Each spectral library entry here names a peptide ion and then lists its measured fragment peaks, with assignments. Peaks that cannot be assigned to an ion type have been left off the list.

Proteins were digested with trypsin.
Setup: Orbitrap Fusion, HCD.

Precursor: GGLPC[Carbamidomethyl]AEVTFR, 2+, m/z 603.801
490.237 [100] (y8^2+)
979.466 [55] (y8)
120.081 [34] (immonium F)
722.383 [28] (y6)
882.414 [26] (y7)
175.119 [13] (y1)
228.134 [10] (b3)
651.346 [10] (y5)
200.139 [8] (a3)
522.304 [7] (y4)
423.235 [6] (y3)
300.156 [5] (internal AEV)
329.128 [4] (internal PC[Carbamidomethyl]A)
458.172 [4] (internal PC[Carbamidomethyl]AE)
441.711 [3] (y7^2+)
Posterior probability: 99%

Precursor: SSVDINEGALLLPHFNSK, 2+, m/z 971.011
729.364 [100] (y6)
389.164 [43] (b4)
842.446 [25] (y7)
256.127 [17] (b3-H2O)
242.148 [16] (internal GAL)
632.318 [15] (y5)
1440.752 [14] (y13 M+1)
495.256 [14] (y4)
1439.750 [13] (y13)
1196.665 [12] (y11)
955.537 [12] (y8)
175.070 [11] (b2)
258.107 [11] (internal EGA)
357.174 [10] (internal INE)
234.143 [10] (y2)
711.351 [10] (y6-H2O)
1068.606 [8] (y9)
Posterior probability: 99%